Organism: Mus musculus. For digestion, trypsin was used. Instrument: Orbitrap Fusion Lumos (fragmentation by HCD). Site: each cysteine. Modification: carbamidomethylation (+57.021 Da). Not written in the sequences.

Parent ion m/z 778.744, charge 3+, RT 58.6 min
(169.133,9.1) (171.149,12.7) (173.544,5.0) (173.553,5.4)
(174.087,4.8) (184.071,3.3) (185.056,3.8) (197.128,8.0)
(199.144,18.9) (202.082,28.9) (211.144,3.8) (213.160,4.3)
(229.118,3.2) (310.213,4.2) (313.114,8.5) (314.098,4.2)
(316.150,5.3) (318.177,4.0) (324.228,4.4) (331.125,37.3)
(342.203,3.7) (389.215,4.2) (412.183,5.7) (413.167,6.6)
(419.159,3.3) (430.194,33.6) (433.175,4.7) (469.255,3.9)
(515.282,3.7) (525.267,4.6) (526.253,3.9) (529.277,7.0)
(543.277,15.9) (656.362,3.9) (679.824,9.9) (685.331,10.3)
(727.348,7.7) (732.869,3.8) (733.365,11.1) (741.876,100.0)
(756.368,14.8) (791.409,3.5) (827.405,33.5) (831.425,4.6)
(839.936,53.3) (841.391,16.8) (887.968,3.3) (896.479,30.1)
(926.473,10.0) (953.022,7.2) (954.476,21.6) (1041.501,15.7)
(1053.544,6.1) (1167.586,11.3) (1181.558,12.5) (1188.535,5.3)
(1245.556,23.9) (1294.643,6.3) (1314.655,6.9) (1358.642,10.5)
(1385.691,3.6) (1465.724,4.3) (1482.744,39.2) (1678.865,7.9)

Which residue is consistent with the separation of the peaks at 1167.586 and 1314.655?
The residue mass of phenylalanine (F) is 147.068, which matches the gap of 147.069.

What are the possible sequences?
NSDLILPVPAFNVINGGSHAGNK 99%

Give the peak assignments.
internal-PV-CO (169.133), a2 (174.087), b2-H2O (184.071), b2-NH3 (185.056), internal-PV (197.128), b2 (202.082), internal-LP (211.144), internal-VI (213.160), internal-DL (229.118), internal-LPV (310.213), internal-SDL (316.150), y3 (318.177), internal-ILP (324.228), internal-DLI (342.203), y4 (389.215), b4-H2O (412.183), b4-NH3 (413.167), b4 (430.194), a5 (515.282), b5-H2O (525.267), b5-NH3 (526.253), internal-PAFNV (529.277), b5 (543.277), b6 (656.362), y8 (727.348), y15-H2O 2+ (732.869), y15-NH3 2+ (733.365), y15 2+ (741.876), y16 2+ (791.409), y17-NH3 2+ (831.425), y17 2+ (839.936), y9 (841.391), y18-NH3 2+ (887.968), y18 2+ (896.479), y19 2+ (953.022), y10 (954.476), y11 (1053.544), y12 (1167.586), y13 (1314.655), y14 (1385.691), y15-NH3 (1465.724), y15 (1482.744), y17 (1678.865)

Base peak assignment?
m/z 741.876 is assigned as y15 2+, that is, the last 15 residues (PAFNVINGGSHAGNK), charge 2+.